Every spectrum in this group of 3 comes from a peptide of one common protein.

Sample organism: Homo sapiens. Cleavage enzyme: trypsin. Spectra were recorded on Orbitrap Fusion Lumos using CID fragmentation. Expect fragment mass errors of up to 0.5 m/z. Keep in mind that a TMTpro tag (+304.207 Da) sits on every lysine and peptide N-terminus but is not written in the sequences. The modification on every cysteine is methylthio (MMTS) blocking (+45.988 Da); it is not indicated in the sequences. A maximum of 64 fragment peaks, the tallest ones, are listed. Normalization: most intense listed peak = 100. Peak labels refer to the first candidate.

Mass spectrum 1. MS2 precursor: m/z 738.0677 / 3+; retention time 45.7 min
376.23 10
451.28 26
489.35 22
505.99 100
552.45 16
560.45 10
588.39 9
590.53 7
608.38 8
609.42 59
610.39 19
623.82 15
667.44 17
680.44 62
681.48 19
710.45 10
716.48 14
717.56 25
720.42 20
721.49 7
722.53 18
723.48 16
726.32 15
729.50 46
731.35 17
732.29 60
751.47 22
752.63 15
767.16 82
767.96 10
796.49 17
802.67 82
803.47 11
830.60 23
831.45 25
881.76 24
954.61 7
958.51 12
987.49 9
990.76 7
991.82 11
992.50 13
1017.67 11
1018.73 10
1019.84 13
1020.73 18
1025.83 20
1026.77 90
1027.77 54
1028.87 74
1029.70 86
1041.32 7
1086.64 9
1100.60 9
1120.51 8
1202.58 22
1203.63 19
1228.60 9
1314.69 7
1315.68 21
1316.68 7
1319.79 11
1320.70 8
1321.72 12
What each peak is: y1 +K at 451.28, y2 +T at 552.45, y3 +G at 609.42, y4 +A at 680.44, y5 +A at 751.47, y5 2+ at 376.23, y9 at 1202.58, b4 2+ at 505.99, b6 2+ +SC at 623.82, b7 2+ +S at 667.44, b8 2+ +Q at 731.35, b9 2+ +A at 767.16, b10 2+ +A at 802.67, b12 2+ +GT at 881.76, b6-H2O at 1228.60, b7-H2O at 1315.68, b8-H2O 2+ at 722.53, a2 at 796.49, prec-H2O 3+ at 732.29, y3 iso1 at 610.39, y4 iso1 at 681.48, y9 iso1 at 1203.63
Call: SKADSCSQAAGTK
ID confidence: 0.99

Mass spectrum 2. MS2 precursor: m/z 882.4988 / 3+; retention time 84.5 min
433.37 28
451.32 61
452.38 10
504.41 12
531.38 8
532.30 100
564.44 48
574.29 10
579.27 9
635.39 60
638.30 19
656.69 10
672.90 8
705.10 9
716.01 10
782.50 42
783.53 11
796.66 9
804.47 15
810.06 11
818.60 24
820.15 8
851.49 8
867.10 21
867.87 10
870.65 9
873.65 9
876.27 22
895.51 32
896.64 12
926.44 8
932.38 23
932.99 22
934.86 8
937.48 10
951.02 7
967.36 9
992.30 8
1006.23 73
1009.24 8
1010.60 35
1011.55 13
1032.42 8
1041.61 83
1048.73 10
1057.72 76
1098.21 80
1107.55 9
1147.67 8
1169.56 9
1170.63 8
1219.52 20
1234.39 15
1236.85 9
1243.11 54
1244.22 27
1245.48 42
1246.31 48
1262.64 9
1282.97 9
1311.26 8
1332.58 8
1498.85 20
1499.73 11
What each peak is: y1 +K at 451.32, y2 +I at 564.44, y3 +A at 635.39, y4 +F at 782.50, y5 +L at 895.51, y6 +D at 1010.60, y7 +H at 1147.67, y8 +D at 1262.64, y11 2+ +DLT at 796.66, y11 3+ at 531.38, y15 2+ at 1009.24, y16 2+ +P at 1057.72, y17 2+ +V at 1107.55, b2 +GA at 433.37, b3 +V at 532.30, b7 at 926.44, b9 +QD at 1169.56, b12 +LTD at 1498.85, b13 2+ +H at 818.60, b14 2+ +D at 876.27, b15 2+ +L at 932.38, b16 2+ +F at 1006.23, b17 2+ +A at 1041.61, b18 2+ +I at 1098.21, y12-H2O 2+ at 851.49, y16-H2O 2+ at 1048.73, b14-H2O 2+ at 867.10, b17-H2O 2+ at 1032.42, a3 at 504.41, y12 3+ or y7 2+ at 574.29, y1 iso1 at 452.38, y4 iso1 at 783.53, y5 iso1 at 896.64, y6 iso1 at 1011.55, b9 iso1 at 1170.63, b12 iso1 at 1499.73
Call: GAVPPSIQDLTDHDLFAIK
ID confidence: 0.99

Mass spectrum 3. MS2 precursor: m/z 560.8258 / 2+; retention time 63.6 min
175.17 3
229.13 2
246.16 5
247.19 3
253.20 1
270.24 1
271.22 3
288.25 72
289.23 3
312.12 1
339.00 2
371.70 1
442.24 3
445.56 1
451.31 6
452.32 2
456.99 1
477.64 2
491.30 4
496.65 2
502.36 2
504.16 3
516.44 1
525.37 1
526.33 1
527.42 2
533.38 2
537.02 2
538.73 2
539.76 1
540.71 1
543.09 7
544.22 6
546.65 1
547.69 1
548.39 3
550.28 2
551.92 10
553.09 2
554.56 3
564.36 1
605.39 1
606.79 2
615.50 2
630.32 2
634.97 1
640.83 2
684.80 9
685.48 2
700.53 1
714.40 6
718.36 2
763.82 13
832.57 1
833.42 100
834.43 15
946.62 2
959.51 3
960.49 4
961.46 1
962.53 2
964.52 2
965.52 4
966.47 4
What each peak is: y1 +R at 175.17, y2 +L at 288.25, b1 +W at 491.30, b2 +G at 548.39, b5 +GLD at 833.42, b6 +L at 946.62, y2-NH3 at 271.22, prec-H2O 2+ at 551.92, b5 iso1 at 834.43
Call: WGGLDLR
ID confidence: 0.95

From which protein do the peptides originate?
Splicing factor, arginine/serine-rich 19 (SCAF1, Q9H7N4).

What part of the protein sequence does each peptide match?
WGGLDLR (477-483), GAVPPSIQDLTDHDLFAIK (684-702), SKADSCSQAAGTK (945-957).

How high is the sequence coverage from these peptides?
39 of 1312 residues covered (3%).